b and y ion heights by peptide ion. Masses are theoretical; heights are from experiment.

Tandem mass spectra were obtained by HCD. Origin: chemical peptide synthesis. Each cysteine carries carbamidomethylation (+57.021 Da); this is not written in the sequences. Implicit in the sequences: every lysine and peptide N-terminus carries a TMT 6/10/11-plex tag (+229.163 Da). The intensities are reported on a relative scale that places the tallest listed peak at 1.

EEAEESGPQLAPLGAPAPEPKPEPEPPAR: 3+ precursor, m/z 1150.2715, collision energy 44
172.108 : 0.07 <y3 2+>
175.119 : 0.14 <y1>
246.156 : 0.01 <y2>
343.209 : 0.04 <y3>
359.213 : 0.26 <b1>
440.262 : 1.00 <y4>
488.255 : 0.43 <b2>
559.292 : 0.37 <b3>
666.357 : 0.27 <y6>
673.885 : 0.06 <y10 2+>
688.335 : 0.64 <b4>
786.933 : 0.03 <y12 2+>
817.378 : 0.60 <b5>
892.452 : 0.19 <y8>
904.410 : 0.45 <b6>
961.431 : 0.70 <b7>
1058.484 : 0.03 <b8>
1186.542 : 0.25 <b9>
1249.710 : 0.02 <y9>
1299.627 : 0.06 <b10>
1346.763 : 0.18 <y10>
1370.664 : 0.03 <b11>
1572.858 : 0.05 <y12>
1643.895 : 0.02 <y13>
1740.948 : 0.06 <y14>

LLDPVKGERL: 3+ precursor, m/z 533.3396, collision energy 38
288.203 : 0.04 <y2>
343.254 : 0.08 <b1>
456.338 : 0.05 <b2>
514.327 : 1.00 <y7 2+>
562.876 : 0.04 <b6 2+>
571.365 : 0.60 <b3>
571.840 : 0.01 <y8 2+>
591.387 : 0.01 <b7 2+>
628.382 : 0.03 <y9 2+>
655.908 : 0.03 <b8 2+>

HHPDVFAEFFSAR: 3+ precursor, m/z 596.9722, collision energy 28
175.119 : 0.04 <y1>
246.156 : 0.02 <y2>
252.648 : 0.11 <b2 2+>
301.174 : 0.02 <b3 2+>
333.188 : 0.09 <y3>
358.688 : 1.00 <b4 2+>
367.229 : 0.27 <b1>
408.222 : 0.69 <b5 2+>
480.257 : 0.18 <y4>
481.756 : 0.42 <b6 2+>
487.740 : 0.01 <y8 2+>
504.288 : 0.81 <b2>
517.274 : 0.30 <b7 2+>
581.796 : 0.28 <b8 2+>
627.325 : 0.30 <y5>
643.314 : 0.34 <y11 2+>
655.330 : 0.07 <b9 2+>
711.844 : 0.03 <y12 2+>
716.368 : 0.04 <b4>
756.367 : 0.30 <y6>
815.436 : 0.04 <b5>
827.405 : 0.40 <y7>
962.505 : 0.01 <b6>
974.473 : 0.36 <y8>
1073.542 : 0.14 <y9>
1188.568 : 0.07 <y10>
1285.621 : 0.04 <y11>

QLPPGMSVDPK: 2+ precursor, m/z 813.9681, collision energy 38
358.229 : 0.60 <b1>
376.276 : 0.09 <y1>
471.313 : 0.32 <b2>
473.328 : 1.00 <y2>
530.289 : 0.02 <y8 2+>
568.366 : 0.02 <b3>
578.815 : 0.09 <y9 2+>
588.355 : 0.04 <y3>
722.440 : 0.01 <b5>
774.456 : 0.02 <y5>
962.518 : 0.01 <y7>
1059.571 : 0.03 <y8>
1154.608 : 0.04 <b9>
1156.623 : 0.05 <y9>

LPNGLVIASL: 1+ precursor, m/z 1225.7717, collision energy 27
343.254 : 0.51 <b1>
440.307 : 0.03 <b2>
554.350 : 0.13 <b3>
611.371 : 0.06 <b4>
724.456 : 0.51 <b5>
823.524 : 0.98 <b6>
883.525 : 0.95 <y9>
936.608 : 1.00 <b7>
1007.645 : 0.84 <b8>
1094.677 : 0.38 <b9>

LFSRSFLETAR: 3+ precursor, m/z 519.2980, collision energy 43
175.119 : 1.00 <y1>
246.156 : 0.12 <y2>
343.254 : 0.46 <b1>
347.204 : 0.47 <y3>
367.232 : 0.21 <b4 2+>
410.748 : 0.08 <b5 2+>
476.246 : 0.41 <y4>
484.282 : 0.20 <b6 2+>
490.323 : 0.32 <b2>
533.786 : 0.04 <y9 2+>
540.824 : 0.18 <b7 2+>
577.355 : 0.14 <b3>
589.330 : 0.38 <y5>
605.345 : 0.35 <b8 2+>
607.320 : 0.11 <y10 2+>
655.869 : 0.09 <b9 2+>
691.388 : 0.08 <b10 2+>
736.399 : 0.15 <y6>
823.431 : 0.22 <y7>
967.556 : 0.01 <b6>

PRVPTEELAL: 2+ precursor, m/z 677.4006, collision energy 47
132.102 : 0.46 <y1>
203.139 : 0.23 <y2>
390.750 : 0.15 <b5 2+>
455.271 : 1.00 <b6 2+>
483.324 : 0.29 <b2>
519.793 : 0.79 <b7 2+>
576.335 : 0.09 <b8 2+>
582.393 : 0.09 <b3>
780.493 : 0.07 <b5>
909.536 : 0.50 <b6>
1038.578 : 0.41 <b7>

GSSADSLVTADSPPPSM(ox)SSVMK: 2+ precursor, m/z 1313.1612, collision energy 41
287.192 : 0.08 <b1>
374.224 : 0.10 <b2>
376.276 : 0.31 <y1>
461.256 : 0.15 <b3>
532.293 : 0.09 <b4>
647.320 : 1.00 <b5>
734.352 : 0.70 <b6>
847.436 : 0.59 <b7>
946.504 : 0.40 <b8>
1047.552 : 0.25 <b9>
1118.589 : 0.06 <b10>
1233.616 : 0.19 <b11>
1320.648 : 0.06 <b12>

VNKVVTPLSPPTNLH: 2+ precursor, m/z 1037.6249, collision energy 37
156.077 : 0.73 <y1>
269.161 : 0.18 <y2>
329.239 : 0.08 <b1>
383.204 : 0.13 <y3>
443.282 : 0.05 <b2>
484.251 : 0.06 <y4>
581.304 : 0.23 <y5>
598.892 : 0.04 <b7 2+>
655.434 : 0.23 <b8 2+>
678.357 : 1.00 <y6>
698.950 : 0.50 <b9 2+>
747.476 : 0.05 <b10 2+>
765.389 : 0.11 <y7>
800.539 : 0.43 <b3>
846.527 : 0.05 <b12 2+>
899.608 : 0.57 <b4>
903.548 : 0.05 <b13 2+>
960.090 : 0.04 <b14 2+>
975.526 : 0.09 <y9>
998.676 : 0.63 <b5>
1099.724 : 0.67 <b6>
1309.861 : 0.26 <b8>
1396.893 : 0.42 <b9>

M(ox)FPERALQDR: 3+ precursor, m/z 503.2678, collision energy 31
175.119 : 1.00 <y1>
266.148 : 0.02 <y4 2+>
290.146 : 0.04 <y2>
377.206 : 0.08 <b1>
379.717 : 0.37 <y6 2+>
418.204 : 0.15 <y3>
453.739 : 0.09 <b5 2+>
489.257 : 0.09 <b6 2+>
492.765 : 0.13 <y8 2+>
524.274 : 0.25 <b2>
531.289 : 0.16 <y4>
545.799 : 0.08 <b7 2+>
566.299 : 0.17 <y9 2+>
602.326 : 0.32 <y5>
609.829 : 0.09 <b8 2+>
667.342 : 0.57 <b9 2+>
750.369 : 0.09 <b4>

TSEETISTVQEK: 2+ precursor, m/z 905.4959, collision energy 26
331.218 : 0.44 <b1>
376.276 : 0.69 <y1>
418.250 : 0.16 <b2>
505.318 : 0.40 <y2>
547.292 : 0.48 <b3>
633.377 : 0.70 <y3>
676.335 : 0.46 <b4>
732.445 : 0.33 <y4>
777.383 : 0.37 <b5>
833.493 : 0.30 <y5>
890.467 : 0.89 <b6>
920.525 : 1.00 <y6>
977.499 : 0.24 <b7>
1033.609 : 0.33 <y7>
1078.547 : 0.25 <b8>
1134.657 : 0.50 <y8>
1177.615 : 0.42 <b9>
1263.699 : 0.41 <y9>
1305.674 : 0.25 <b10>
1392.742 : 0.13 <y10>
1434.716 : 0.44 <b11>
1479.774 : 0.43 <y11>